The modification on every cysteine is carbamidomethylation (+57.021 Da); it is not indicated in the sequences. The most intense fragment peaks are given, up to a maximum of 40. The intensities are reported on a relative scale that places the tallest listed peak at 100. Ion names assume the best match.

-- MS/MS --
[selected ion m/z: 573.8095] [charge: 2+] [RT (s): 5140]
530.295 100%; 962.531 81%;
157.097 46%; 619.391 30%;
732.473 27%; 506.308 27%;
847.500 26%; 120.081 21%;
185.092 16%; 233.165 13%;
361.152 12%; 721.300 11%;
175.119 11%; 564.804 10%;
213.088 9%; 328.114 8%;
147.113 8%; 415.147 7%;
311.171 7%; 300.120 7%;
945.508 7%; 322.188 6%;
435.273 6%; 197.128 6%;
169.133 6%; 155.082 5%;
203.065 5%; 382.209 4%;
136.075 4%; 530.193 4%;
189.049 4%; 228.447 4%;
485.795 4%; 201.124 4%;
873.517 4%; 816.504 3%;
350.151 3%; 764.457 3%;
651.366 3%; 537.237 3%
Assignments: y1 (175.12), y2 (322.19), y3 (435.27), y4 (506.31), y5 (619.39), y6 (732.47), y7 (847.50), y8 (962.53), y9++ (530.30), b2 (185.09), b3 (300.12), b4 (415.15), y8-NH3 (945.51), a2 (157.10), p-H2O++ (564.80), int PN[+0.9840] (213.09), int PN[+0.9840]D (328.11), imm. F (120.08)
Call: SPN[+0.9840]DLLALFR (prob. 0.99)
Chemical formula: C52H83N13O16
Error: -3.2 ppm
Bond coverage: 9 of 9
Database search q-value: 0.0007
Source protein: Peroxidasin (Pxdn, A0A0G2JWB6)
Location: 650-659
Taxon: Rattus norvegicus

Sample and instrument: Taxon: Rattus norvegicus. Experimental condition: material: decellularized polycaprolactone fiber reinforced biotube. Proteins were cut into peptides with trypsin. Instrument = Orbitrap Fusion; fragmentation = HCD.